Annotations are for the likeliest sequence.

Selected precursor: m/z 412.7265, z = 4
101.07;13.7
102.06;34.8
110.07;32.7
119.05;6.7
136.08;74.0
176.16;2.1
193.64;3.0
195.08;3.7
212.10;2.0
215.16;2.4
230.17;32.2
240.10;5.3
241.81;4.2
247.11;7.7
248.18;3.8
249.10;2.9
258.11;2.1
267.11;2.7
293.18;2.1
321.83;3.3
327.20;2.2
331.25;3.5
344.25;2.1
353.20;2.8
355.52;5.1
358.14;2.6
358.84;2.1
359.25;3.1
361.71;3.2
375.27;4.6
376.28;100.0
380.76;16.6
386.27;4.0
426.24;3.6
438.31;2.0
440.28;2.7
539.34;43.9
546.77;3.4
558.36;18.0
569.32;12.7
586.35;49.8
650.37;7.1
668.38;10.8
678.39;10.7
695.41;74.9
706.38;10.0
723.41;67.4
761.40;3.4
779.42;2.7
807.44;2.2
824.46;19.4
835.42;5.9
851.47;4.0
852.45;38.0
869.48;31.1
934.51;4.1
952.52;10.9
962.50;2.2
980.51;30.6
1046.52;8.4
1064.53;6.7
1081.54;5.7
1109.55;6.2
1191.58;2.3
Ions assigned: y1 376.28, a4 695.41, immonium Y 136.08, b4 723.41, b3 586.35, y2 539.34, b5 852.45, immonium E 102.06, immonium H 110.07, whole tag 230.17, b6 980.51, a5 824.46, a3 558.36, immonium Q 101.07, b3-NH3 569.32, a6 952.52, y3 668.38, b4-NH3 706.38, y3-H2O 650.37, b7 1109.55, b5-NH3 835.42, int(EQ-H2O) 240.10, b4+++ 241.81, b7-NH3++ 546.77, y1-NH3 359.25, b1++ 193.64, int(EH-H2O) 249.10, b4-H2O++ 353.20, int(EH) 267.11, y4-NH3 779.42, b2-NH3 440.28, y7 1191.58, b6-H2O 962.50, int(EQ) 258.11
Call: [+229.1629]-RAEHEQEYK[+229.1629]
Conf.: confident
Modifications: a TMT 6/10/11-plex tag on the N-terminus and a TMT 6/10/11-plex tag on K9
Chemical formula: C66[13C]8H116N18[15N]2O22
Calculated mass: 1646.8782 Da
Bond coverage: 8 of 8
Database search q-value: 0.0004
Species: Homo sapiens
Precursor neutral mass: 1646.877 Da
Residues the ladder does not order: none

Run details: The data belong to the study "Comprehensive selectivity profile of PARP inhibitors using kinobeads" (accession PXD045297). Source species: Homo sapiens. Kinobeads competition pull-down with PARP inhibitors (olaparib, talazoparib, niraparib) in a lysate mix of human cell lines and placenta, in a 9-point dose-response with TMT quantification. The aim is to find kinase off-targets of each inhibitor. Digested with trypsin.